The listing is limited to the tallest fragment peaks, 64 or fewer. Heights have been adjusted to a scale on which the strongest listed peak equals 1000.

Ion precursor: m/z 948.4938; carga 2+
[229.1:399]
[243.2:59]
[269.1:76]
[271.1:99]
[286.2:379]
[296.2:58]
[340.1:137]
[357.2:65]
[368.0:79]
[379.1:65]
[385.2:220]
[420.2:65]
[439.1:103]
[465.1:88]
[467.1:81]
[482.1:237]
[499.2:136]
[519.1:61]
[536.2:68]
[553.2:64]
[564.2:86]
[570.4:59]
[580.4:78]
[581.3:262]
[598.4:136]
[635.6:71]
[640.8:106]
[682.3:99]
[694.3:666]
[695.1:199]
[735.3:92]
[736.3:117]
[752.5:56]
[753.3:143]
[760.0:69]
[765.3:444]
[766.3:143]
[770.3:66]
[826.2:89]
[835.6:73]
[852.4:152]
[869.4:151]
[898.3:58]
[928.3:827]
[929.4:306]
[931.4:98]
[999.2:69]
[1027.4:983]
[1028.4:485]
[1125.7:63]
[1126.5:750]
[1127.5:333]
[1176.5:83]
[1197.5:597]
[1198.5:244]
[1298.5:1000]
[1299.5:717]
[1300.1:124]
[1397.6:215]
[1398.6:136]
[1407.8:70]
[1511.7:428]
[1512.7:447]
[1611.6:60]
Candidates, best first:
1) NNGVNVTAVVYAPAFGFR (99%)
Precursor mass error: +2.1 ppm
Matched intensity: 83%
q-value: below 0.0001
From protein: R-phenyllactate dehydratase, medium subunit (fldB, D6GTN5)
Residues: 295-312
Precursor neutral mass: 1894.973 Da
Interpreted peaks:
379.1 → y3
694.3 → y6
765.3 → y7
928.3 → y8
1027.4 → y9
1126.5 → y10
564.2 → y10++
1197.5 → y11
1298.5 → y12
1397.6 → y13
1511.7 → y14
229.1 → b2
286.2 → b3
385.2 → b4
499.2 → b5
598.4 → b6
770.3 → b8
869.4 → b9
640.8 → y12-H2O++
269.1 → b3-NH3
368.0 → b4-NH3
482.1 → b5-NH3
682.3 → b7-NH3
752.5 → b8-H2O
753.3 → b8-NH3
852.4 → b9-NH3
357.2 → a4
695.1 → y6 iso1
766.3 → y7 iso1
929.4 → y8 iso1
1028.4 → y9 iso1
1127.5 → y10 iso1
1198.5 → y11 iso1
1299.5 → y12 iso1
1398.6 → y13 iso1
1512.7 → y14 iso1

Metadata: Sample from Filifactor alocis. The study compares the whole proteomes of a Filifactor alocis reference strain and nine clinical oral isolates by label-free quantification, in triplicate cultures per strain. Strains carrying the RTX toxin gene ftxA are compared with strains lacking it. Recorded for this sample: material: cells; medium: fastidious anaerobe agar; time: 3 days; extract: tryptic digest (PreOmics iST). Proteins were subjected to digestion with trypsin. Acquisition details: instrument Orbitrap Fusion, fragmentation HCD. Fragment tolerance: 0.5 m/z.